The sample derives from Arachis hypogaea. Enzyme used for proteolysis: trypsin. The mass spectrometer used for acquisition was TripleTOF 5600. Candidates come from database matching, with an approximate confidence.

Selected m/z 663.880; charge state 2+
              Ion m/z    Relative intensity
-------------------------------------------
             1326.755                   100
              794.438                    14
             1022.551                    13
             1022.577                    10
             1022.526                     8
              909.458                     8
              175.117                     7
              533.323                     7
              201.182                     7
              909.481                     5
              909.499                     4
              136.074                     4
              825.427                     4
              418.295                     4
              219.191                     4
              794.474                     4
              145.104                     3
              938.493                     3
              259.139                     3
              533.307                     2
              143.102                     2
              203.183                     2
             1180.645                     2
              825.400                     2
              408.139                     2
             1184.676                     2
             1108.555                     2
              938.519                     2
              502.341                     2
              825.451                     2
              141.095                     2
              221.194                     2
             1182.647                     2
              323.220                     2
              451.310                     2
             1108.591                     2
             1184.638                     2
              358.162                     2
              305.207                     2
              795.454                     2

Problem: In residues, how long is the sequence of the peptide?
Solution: 8 residues.

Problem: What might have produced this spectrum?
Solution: (itraq8)-LDEYLLTR (prob. 0.99)

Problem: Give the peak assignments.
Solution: imm. Y (136.074) | y1 (175.117) | y2-NH3 (259.139) | DEY internal (408.139) | b1 (418.295) | y4 (502.341) | b2 (533.323) | y6 (794.438) | b4 (825.427) | y7 (909.458) | b5 (938.519) | p (1326.755)

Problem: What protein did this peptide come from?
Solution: OCEL domain-containing protein (Ahy_A09g046317, A0A445BPG3), residues 1964 to 1971 (shared; other genes: 2).

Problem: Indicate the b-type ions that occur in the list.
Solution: b1, b2, b4 and b5.